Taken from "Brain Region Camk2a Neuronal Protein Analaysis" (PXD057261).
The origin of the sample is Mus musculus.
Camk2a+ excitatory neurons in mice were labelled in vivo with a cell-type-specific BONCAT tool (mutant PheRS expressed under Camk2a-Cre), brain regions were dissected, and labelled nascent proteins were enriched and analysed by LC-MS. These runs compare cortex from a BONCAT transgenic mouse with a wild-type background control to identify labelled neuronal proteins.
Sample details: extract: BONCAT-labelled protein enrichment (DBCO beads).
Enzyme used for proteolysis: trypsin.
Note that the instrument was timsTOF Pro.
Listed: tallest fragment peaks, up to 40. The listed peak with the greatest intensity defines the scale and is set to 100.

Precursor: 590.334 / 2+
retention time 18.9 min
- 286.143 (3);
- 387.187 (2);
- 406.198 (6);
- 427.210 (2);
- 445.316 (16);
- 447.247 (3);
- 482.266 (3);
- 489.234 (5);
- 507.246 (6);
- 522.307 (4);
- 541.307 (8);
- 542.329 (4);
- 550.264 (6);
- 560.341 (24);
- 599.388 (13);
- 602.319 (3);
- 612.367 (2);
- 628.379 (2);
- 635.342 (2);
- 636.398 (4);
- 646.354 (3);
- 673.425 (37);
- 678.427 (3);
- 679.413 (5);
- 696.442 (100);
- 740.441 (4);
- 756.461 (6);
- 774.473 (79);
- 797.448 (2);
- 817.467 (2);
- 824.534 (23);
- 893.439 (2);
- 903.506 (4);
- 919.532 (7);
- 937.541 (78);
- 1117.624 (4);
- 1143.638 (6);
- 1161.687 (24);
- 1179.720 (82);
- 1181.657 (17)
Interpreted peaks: 445.316 = y4+, 560.341 = y5+ +D, 673.425 = y6+ +I, 774.473 = y7+ +T, 937.541 = y8+ +Y, 406.198 = b3+ +(fo)-TIY, 507.246 = b4+ +T, 542.329 = y5-H2O+, 756.461 = y7-H2O+, 919.532 = y8-H2O+, 489.234 = b4-H2O+, 602.319 = b5-H2O+, 387.187 = TIDG internal
Proposed sequence: (fo)-TIYTIDGLKK
Reliability: 85%
PTMs: formylation on the N-terminus | Elemental formula: C54H90N12O17 | Calculated mass: 1178.6547 Da | Cleavages seen: 5 of 9 | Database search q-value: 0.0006 | Order not fixed by the main ion series: T1-I2, G7-K10